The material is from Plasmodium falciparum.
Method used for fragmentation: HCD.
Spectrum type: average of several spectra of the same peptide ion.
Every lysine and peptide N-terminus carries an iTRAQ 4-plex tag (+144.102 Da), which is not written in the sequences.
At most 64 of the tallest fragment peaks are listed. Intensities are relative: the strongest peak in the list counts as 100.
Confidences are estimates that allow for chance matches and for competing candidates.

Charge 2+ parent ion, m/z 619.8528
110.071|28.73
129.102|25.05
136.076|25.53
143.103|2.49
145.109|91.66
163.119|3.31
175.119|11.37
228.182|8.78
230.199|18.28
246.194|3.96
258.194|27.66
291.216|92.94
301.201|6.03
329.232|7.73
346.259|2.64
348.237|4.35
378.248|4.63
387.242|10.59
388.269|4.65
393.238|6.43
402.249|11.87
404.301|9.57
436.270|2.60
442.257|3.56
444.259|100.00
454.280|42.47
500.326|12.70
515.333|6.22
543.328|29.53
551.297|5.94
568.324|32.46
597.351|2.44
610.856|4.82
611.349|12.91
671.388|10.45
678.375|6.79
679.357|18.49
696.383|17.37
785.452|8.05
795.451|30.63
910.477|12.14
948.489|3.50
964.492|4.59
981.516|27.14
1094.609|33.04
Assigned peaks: 291.216 -> y_1 +K; 454.280 -> y_2 +Y; 568.324 -> y_3 +N; 696.383 -> y_4 +Q; 795.451 -> y_5 +V; 910.477 -> y_6 +D; 981.516 -> y_7 +A; 258.194 -> b_1 +L; 329.232 -> b_2 +A; 444.259 -> b_3 +D; 543.328 -> b_4 +V; 671.388 -> b_5 +Q; 948.489 -> b_7 +NY; 436.270 -> y_2-H2O; 551.297 -> y_3-NH3; 678.375 -> y_4-H2O; 679.357 -> y_4-NH3; 964.492 -> y_7-NH3; 230.199 -> a_1; 515.333 -> a_4; 610.856 -> p-H2O^2; 136.076 -> imm(Y); 145.109 -> whole tag
Interpretation: LADVQNYK
Est. probability: 99%
Modifications: only the fixed ones | Elemental formula: C50[13C]6H91N13[15N]2O16 | Monoisotopic mass: 1237.6910 Da | Share of listed intensity explained: 74% | Cleavages seen: 7 of 7